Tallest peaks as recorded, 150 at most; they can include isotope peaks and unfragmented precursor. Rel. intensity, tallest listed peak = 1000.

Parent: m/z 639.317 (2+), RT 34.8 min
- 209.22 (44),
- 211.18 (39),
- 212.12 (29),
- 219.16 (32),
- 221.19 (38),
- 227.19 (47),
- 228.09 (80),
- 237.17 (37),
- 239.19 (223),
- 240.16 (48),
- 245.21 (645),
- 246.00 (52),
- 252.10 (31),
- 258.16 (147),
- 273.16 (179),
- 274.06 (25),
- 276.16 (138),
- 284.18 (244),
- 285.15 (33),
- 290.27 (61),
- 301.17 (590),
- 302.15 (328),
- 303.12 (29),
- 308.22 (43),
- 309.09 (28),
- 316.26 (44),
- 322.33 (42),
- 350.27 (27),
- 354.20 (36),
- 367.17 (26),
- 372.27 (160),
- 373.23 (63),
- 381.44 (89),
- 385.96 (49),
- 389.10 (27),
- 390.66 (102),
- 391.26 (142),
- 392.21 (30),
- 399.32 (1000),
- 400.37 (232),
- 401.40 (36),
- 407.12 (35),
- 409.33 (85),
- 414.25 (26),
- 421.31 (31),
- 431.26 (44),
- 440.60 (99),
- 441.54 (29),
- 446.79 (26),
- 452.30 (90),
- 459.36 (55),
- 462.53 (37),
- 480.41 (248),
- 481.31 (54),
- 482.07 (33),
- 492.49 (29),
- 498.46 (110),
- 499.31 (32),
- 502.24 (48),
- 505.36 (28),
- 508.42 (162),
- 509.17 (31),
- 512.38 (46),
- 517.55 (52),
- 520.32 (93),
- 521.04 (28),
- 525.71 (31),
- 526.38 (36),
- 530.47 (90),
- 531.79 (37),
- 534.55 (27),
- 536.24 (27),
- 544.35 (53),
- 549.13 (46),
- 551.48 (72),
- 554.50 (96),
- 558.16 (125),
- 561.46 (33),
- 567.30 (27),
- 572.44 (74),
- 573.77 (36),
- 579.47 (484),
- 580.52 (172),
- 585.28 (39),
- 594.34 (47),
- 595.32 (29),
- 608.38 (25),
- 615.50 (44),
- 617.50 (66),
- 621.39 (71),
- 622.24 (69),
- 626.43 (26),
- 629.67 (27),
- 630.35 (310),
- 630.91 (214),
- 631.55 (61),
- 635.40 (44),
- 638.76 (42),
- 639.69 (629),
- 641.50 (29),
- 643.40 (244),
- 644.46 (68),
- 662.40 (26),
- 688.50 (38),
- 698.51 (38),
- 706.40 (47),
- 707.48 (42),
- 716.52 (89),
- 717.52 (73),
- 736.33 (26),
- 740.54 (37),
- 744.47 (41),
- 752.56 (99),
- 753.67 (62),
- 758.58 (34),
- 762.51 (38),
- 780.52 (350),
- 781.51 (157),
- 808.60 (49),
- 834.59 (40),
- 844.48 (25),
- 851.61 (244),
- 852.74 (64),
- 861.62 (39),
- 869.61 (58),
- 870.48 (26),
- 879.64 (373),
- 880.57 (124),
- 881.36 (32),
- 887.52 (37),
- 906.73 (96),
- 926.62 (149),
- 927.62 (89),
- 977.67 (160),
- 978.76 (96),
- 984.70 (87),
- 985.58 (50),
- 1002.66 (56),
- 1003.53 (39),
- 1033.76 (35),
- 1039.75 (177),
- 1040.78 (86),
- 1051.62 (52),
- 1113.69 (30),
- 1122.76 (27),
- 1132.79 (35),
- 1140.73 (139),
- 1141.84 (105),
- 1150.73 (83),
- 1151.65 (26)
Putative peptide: YHASAIHVPGPE, 0.99
Theoretical neutral mass: 1276.6200 Da
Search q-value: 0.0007
Measured neutral mass: 1276.619 Da
Stretches of unproven order: P9-G10, P11-E12
Peaks accounted for: y4 (399.32), y2 (245.21), b2 (301.17), b8 (879.64), b7 (780.52), precursor-H2O²⁺ (630.35), b6 (643.40), y3-H2O or b2-NH3 (284.18), y4 M+1 (400.37), a2 (273.16), y10 (977.67), b3 (372.27), b7 M+1 (781.51), y11²⁺ (558.16), b8 M+1 (880.57), y5 (498.46), y10 M+1 (978.76), b5 (530.47), b6 M+1 (644.46), b4 (459.36), y2-H2O (227.19), b5-H2O (512.38), a4 (431.26), y6 (635.40), b8-H2O (861.62), b7-H2O (762.51), b3-H2O (354.20), y5 M+1 (499.31)

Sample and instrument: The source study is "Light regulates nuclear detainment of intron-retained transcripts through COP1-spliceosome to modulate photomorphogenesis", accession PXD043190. The biological source of the sample is Arabidopsis thaliana. The sample: genotype: DCS4 overexpression (Flag tag); treatment: immunoprecipitation bait DCS4 (Flag tag). Protein cleavage by trypsin. Mass spectrometer Orbitrap Fusion, fragmentation HCD. Fragment m/z values are accurate only to about 0.5.